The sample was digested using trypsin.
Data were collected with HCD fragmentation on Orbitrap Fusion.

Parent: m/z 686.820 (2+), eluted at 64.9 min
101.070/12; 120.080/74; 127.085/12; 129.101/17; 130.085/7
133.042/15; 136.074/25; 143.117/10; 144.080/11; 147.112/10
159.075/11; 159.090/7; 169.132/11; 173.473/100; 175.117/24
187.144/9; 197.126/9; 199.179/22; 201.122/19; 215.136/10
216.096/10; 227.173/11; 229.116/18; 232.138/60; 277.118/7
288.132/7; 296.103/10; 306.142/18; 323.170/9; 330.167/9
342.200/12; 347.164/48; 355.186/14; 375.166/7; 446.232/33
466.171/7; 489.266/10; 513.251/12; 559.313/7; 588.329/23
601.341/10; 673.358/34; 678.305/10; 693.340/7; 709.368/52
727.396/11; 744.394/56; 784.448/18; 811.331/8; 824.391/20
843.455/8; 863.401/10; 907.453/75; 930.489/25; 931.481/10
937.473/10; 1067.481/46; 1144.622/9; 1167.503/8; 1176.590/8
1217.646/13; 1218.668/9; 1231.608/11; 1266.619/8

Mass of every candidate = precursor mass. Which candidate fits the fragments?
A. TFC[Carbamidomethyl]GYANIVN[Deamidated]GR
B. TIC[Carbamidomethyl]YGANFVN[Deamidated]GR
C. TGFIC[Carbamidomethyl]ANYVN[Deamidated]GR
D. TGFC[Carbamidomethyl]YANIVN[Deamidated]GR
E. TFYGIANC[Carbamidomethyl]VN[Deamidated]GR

Result: D, TGFC[Carbamidomethyl]YANIVN[Deamidated]GR. For the b and y ions, the match counts are 9 for A, 6 for B, 7 for C, 12 for D and 4 for E.

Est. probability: 0.99
Peak identities: 175.12 y1 | 232.14 y2 | 347.16 y3 | 446.23 y4 | 559.31 y5 | 673.36 y6 | 744.39 y7 | 907.45 y8 | 1067.48 y9 | 159.08 b2 | 306.14 b3 | 466.17 b4 | 288.13 b3-H2O | 678.31 prec-NH3(2+) | 120.08 Imm-F | 133.04 Imm-C(cam) | 136.07 Imm-Y